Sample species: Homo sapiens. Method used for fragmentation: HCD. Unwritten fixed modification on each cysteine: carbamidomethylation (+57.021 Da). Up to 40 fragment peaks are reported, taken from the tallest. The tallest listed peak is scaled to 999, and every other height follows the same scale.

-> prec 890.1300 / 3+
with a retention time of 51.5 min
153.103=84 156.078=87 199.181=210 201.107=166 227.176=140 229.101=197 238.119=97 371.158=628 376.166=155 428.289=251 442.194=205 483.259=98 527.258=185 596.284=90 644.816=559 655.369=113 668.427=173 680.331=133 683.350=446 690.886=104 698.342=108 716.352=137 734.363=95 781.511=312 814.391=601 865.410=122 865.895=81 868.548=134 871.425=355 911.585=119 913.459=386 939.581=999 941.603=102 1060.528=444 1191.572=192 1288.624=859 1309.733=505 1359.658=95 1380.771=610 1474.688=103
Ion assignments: 527.258 -> y4 | 683.350 -> y6 | 814.391 -> y7 | 913.459 -> y8 | 1060.528 -> y9 | 1191.572 -> y10 | 596.284 -> y10(2+) | 1288.624 -> y11 | 644.816 -> y11(2+) | 1359.658 -> y12 | 680.331 -> y12(2+) | 1474.688 -> y13 | 865.410 -> y16(2+) | 668.427 -> b6 | 781.511 -> b7 | 868.548 -> b8 | 939.581 -> b9 | 1309.733 -> b13 | 655.369 -> b13(2+) | 1380.771 -> b14 | 690.886 -> b14(2+) | 911.585 -> a9 | 199.181 -> internal II-28 | 201.107 -> internal PM-28 | 227.176 -> internal II | 229.101 -> internal PM | 371.158 -> internal PSAD | 442.194 -> internal PSADA
Best match: [Carbamyl]-GAKRVIISAPSADAPMFVMGVNHEK
Chance of being right: 0.99
Mods: carbamylation on the N-terminus | Molecular formula: C116H190N34O34S2 | Error: +2.1 ppm | Explained intensity: 84% | Bond coverage: 13 of 24 | Source protein: Glyceraldehyde-3-phosphate dehydrogenase (GAPDH, P04406) | Location: 115-139 | Order taken from the database: G1-I6, P10-A12, G20-V21, N22-K25